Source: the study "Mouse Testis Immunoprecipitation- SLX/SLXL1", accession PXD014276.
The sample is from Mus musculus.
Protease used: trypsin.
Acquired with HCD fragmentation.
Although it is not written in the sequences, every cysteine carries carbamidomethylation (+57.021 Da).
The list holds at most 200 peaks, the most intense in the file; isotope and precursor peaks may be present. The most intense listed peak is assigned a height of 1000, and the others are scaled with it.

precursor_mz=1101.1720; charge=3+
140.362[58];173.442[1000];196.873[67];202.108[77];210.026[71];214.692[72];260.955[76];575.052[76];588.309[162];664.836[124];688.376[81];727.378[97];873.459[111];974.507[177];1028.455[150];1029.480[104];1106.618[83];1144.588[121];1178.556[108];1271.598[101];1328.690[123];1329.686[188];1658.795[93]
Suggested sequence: SGSRPELGEDIEDEEQDSPSGLTWVTENPK
P(correct): 0.90
Molecular formula: C138H213N37O57 | Calculated mass: 3300.4906 Da | Precursor error: +1.1 ppm | Explained intensity: 41% | Bonds covered: 8 of 29 | From protein: RIKEN cDNA 2810408A11 gene (2810408A11Rik, Q6NSU2) | Neutral mass: 3300.494 Da | Order not shown by the fragments: S1-L7, G8-D10, I11-E15, Q16-S18, P19-S20, G21-L22, W24-V25, T26-K30
Interpreted peaks: 588.309 y_5, 664.836 y_12 2+, 727.378 b_7, 873.459 y_7, 974.507 y_8, 1028.455 b_10, 1144.588 y_10, 1328.690 y_12, 1329.686 y_12 M+1, 1658.795 y_15